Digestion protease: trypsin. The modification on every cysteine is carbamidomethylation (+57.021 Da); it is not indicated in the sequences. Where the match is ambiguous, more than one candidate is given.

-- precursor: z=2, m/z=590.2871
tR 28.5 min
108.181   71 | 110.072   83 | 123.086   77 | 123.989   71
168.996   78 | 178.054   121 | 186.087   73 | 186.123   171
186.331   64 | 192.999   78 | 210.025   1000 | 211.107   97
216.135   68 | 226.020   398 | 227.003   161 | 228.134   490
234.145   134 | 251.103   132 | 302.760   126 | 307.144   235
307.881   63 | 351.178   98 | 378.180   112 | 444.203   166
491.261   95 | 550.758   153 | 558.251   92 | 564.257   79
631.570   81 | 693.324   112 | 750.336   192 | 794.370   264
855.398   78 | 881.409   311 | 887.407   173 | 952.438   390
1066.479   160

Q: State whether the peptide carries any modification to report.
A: No modification to report.

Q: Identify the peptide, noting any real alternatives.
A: {"INASTSDLACK": "secure, 99%"}

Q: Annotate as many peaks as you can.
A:
307.144 y2+
378.180 y3+
491.261 y4+
693.324 y6+
794.370 y7+
881.409 y8+
952.438 y9+
1066.479 y10+
228.134 b2+
211.107 b2-NH3+

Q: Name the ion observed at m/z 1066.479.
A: For m/z 1066.479, the assignment is y10+: the last 10 residues (NASTSDLACK), charge 1+.

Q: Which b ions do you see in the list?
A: b2.

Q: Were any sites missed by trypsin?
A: No, none.